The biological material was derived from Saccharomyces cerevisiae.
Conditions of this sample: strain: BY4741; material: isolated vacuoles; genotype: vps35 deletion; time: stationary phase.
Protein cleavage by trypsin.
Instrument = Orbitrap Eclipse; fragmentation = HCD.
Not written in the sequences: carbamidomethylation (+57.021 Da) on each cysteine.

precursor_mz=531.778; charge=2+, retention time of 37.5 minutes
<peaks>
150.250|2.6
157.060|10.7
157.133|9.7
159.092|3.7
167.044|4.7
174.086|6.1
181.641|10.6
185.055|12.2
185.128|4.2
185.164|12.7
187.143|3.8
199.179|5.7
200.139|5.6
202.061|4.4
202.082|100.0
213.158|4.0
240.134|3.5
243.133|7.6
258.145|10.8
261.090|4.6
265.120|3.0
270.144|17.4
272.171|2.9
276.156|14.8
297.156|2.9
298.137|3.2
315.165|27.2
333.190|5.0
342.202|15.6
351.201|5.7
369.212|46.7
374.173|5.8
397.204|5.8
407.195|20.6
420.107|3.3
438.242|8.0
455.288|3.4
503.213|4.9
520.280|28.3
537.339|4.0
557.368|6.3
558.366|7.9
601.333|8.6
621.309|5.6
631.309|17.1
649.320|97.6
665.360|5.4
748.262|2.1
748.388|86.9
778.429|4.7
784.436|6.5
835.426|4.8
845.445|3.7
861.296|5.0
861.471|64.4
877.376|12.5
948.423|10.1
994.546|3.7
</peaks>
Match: SNLVELMEK
ID confidence: 0.99
Elemental formula: C45H79N11O16S
Matched intensity: 69%
Cleavages seen: 6 of 8
Source protein: 3-hydroxy-3-methylglutaryl-coenzyme A reductase 2 (HMG2, P12684)
Protein positions: 598-606
Species: Saccharomyces cerevisiae
Precursor neutral mass: 1061.541 Da
Order not shown by the fragments: S1-N2, E8-K9
Peak annotations:
* 174.086 = a2
* 185.055 = b2-NH3
* 185.164 = int LV-CO
* 202.082 = b2
* 213.158 = int LV
* 243.133 = int EL
* 258.145 = y2-H2O
* 261.090 = int ME
* 276.156 = y2
* 297.156 = b3-H2O
* 298.137 = b3-NH3
* 315.165 = b3
* 342.202 = int LVE
* 374.173 = int ELM
* 397.204 = b4-NH3
* 407.195 = y3
* 455.288 = int LVEL
* 503.213 = int ELME
* 520.280 = y4
* 631.309 = y5-H2O
* 649.320 = y5
* 748.388 = y6
* 861.471 = y7